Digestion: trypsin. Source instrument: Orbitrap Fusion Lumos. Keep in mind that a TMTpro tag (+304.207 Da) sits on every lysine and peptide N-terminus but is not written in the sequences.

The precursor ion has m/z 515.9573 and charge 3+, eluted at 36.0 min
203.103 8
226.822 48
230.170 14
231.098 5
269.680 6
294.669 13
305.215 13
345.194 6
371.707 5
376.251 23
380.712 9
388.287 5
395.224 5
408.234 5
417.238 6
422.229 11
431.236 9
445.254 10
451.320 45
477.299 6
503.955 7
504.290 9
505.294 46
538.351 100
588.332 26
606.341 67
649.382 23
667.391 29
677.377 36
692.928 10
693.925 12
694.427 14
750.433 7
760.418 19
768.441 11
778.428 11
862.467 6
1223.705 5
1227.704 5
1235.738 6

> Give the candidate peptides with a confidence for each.
AQ[+0.9840]TATTESK - confident

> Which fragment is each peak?
y2	538.351
b3	606.341
b2	505.294
y1	451.320
b4	677.377
y3	667.391
b3-H2O	588.332
y3-H2O	649.382
b1	376.251
b5-H2O	760.418
tag ion	305.215
y4	768.441
b5	778.428
TT internal	203.103
y4-H2O	750.433
y2++	269.680
a2	477.299
Q[+0.9840]T internal	231.098